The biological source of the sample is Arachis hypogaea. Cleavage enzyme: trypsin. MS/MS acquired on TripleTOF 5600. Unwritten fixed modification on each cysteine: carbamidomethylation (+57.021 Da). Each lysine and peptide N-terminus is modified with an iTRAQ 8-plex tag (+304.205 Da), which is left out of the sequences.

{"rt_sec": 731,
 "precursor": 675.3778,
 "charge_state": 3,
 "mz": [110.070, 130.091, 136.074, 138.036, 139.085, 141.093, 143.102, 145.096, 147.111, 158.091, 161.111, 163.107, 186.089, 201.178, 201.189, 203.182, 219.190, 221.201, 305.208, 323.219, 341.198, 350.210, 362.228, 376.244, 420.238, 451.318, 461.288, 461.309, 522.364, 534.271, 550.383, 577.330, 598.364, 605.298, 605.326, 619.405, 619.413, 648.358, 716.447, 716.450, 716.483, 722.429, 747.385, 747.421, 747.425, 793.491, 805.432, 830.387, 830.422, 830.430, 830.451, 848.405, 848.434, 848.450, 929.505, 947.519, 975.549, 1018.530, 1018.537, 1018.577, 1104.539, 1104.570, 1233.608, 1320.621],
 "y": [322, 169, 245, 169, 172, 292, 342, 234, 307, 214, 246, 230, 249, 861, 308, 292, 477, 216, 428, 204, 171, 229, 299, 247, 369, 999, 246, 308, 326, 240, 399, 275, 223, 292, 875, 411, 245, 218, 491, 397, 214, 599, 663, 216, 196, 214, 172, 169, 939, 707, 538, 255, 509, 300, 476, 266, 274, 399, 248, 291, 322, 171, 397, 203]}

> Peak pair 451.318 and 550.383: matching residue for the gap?
With a residue mass of 99.068, valine (V) matches the gap of 99.065.

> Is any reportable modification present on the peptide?
Yes, it is modified: deamidation on N1.

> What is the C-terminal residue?
K, that is, lysine.

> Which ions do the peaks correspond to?
y1 (451.318), y2 (550.383), y4 (722.429), b1 (420.238), b3 (534.271), b4 (605.326), b6 (747.385), b7 (848.434), b8 (947.519), b9 (1018.537), b7-H2O (830.430), b8-H2O (929.505)

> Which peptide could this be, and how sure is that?
N[Deamidated]GGAAATVAVNAGDVK (prob. 99%)

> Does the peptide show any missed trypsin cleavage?
None were missed.

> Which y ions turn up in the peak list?
y1, y2 and y4.

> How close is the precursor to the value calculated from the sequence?
Expected m/z 675.3793; deviation -2.2 ppm.

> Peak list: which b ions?
b1, b3, b4, b6, b7, b8 and b9.